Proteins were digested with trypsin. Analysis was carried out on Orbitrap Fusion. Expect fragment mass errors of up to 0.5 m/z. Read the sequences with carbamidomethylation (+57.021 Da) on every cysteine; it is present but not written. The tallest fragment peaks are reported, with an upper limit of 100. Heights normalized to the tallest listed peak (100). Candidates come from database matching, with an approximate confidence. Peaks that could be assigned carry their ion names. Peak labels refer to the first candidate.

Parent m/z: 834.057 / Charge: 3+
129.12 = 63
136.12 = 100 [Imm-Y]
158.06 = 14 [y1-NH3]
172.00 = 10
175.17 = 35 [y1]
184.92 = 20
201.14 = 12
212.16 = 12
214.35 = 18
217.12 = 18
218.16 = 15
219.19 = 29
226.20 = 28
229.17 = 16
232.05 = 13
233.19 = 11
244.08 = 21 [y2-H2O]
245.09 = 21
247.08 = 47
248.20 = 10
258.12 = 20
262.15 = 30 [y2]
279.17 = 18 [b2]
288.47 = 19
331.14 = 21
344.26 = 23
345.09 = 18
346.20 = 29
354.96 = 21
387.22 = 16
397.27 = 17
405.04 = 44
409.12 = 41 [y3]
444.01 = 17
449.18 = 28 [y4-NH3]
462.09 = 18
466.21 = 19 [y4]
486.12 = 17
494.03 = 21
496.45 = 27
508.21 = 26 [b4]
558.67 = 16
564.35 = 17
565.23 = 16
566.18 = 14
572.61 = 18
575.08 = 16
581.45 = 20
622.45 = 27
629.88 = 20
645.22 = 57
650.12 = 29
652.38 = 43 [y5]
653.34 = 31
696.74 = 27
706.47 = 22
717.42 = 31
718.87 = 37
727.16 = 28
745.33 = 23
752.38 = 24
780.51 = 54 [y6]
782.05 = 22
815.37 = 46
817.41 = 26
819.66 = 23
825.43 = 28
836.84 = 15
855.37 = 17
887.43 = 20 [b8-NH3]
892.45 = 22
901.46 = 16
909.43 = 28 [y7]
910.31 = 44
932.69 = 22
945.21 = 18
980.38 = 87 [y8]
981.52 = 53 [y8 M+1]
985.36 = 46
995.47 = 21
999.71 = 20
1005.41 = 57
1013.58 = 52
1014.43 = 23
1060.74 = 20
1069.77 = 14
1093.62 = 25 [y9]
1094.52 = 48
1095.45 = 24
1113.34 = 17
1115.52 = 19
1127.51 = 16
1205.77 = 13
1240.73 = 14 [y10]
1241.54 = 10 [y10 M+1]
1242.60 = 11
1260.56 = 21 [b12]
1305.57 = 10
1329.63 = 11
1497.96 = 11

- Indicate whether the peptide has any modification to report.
  Yes, report oxidation on M13.

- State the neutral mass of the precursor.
  The neutral mass is 2499.149 Da, from (m/z − 1.00728) × 3.

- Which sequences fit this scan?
  YDKTPNQGVGAEM[Oxidation]IAEQWGFSR
Match confidence: 0.99

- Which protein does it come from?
  Acyl-CoA dehydrogenase (MSMEG_5199, A0R2Q7), residues 143 to 164.